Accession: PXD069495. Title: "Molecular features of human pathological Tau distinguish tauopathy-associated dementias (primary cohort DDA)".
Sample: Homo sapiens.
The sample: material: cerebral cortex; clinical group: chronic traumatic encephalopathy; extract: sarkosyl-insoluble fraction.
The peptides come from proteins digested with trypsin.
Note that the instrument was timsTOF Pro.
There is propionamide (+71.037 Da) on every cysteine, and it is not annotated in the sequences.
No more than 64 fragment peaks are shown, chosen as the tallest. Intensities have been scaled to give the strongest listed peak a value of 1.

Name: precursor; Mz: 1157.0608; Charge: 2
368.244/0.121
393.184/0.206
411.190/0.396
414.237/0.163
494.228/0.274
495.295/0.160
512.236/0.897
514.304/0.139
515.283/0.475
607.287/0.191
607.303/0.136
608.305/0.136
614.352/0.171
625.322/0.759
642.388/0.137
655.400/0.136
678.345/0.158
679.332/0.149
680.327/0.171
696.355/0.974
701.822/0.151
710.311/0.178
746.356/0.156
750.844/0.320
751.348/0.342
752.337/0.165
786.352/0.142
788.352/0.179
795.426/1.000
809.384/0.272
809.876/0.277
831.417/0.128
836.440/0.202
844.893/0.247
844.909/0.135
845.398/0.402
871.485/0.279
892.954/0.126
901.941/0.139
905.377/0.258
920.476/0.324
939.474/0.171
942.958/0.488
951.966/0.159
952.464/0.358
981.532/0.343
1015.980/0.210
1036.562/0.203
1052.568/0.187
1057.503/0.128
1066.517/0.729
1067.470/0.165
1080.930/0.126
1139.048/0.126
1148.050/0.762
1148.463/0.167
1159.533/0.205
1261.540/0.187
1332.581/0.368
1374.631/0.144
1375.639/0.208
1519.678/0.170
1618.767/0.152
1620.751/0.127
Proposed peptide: VENHYDFQDIASVVALTQTY (near certain, 99%)
Modified residues: none | Elemental formula: C104H153N25O35 | Precursor mass error: +4.7 ppm | Matched intensity: 65% | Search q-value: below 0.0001 | Protein's organism: Homo sapiens | Stretches of unproven order: V1-F7, Q8-D9
Peak annotations: 393.184 = y3-H2O, 411.190 = y3, 414.237 = int ALTQ, 494.228 = y4-H2O, 512.236 = y4, 607.303 = y5-H2O, 625.322 = y5, 678.345 = y6-H2O, 679.332 = y6-NH3, 696.355 = y6, 710.311 = b12 2+, 750.844 = b13-H2O 2+, 751.348 = b13-H2O 2+ isotope, 795.426 = y7, 809.384 = b14 2+, 844.893 = b15 2+, 845.398 = b15 2+ isotope, 905.377 = b7, 942.958 = b17-H2O 2+, 951.966 = b17 2+, 952.464 = b17 2+ isotope, 981.532 = y9, 1015.980 = b18 2+, 1052.568 = y10, 1057.503 = b19-H2O 2+, 1066.517 = b19 2+, 1148.050 = p-H2O 2+, 1148.463 = b9, 1261.540 = b10, 1332.581 = b11